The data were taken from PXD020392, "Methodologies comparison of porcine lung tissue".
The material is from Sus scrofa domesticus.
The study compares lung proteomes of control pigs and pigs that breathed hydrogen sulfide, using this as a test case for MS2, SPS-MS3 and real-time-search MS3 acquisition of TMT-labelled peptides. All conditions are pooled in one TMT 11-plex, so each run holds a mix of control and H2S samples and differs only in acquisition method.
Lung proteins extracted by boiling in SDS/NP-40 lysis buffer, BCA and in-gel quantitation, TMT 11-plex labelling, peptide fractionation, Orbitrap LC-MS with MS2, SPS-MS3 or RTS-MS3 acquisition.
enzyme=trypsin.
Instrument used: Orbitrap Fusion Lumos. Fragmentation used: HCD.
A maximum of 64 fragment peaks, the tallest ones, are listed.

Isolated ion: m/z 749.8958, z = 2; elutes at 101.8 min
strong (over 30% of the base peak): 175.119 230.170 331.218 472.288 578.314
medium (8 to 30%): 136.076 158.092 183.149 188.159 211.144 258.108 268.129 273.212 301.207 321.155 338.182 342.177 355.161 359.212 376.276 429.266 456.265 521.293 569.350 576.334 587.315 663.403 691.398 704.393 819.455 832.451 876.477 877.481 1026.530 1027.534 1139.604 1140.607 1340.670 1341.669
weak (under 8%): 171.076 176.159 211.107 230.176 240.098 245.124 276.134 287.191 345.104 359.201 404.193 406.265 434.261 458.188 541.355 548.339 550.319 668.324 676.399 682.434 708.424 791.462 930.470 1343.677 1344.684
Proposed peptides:
* (tmt)-AQFQQLSEYR [0.99]
Modified residues: a TMT 6/10/11-plex tag on the N-terminus | Elemental formula: C64[13C]4H104N17[15N]O20 | Mass error: -0.6 ppm | Explained intensity: 33% | Cleavages seen: 7 of 9 | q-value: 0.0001 | Neutral mass: 1497.777 Da
Peak assignments:
immonium Y 136.076
y1-NH3+ 158.092
y1+ 175.119
tag ion 230.170
a1+ 273.212
b1+ 301.207
y2-NH3+ 321.155
y2+ 338.182
int(QFQ) 404.193
b2+ 429.266
a3+ 548.339
b3+ 576.334
a4+ 676.399
b4+ 704.393
b5+ 832.451
Likely also present: (tmt)-EPILNDDLPSR (2+, m/z 749.41): y3+ 359.201, b2+ 456.265, y4+ 472.288, b3+ 569.350, y5+ 587.315, b4+ 682.434, b7+ 1026.530, y10+ 1139.604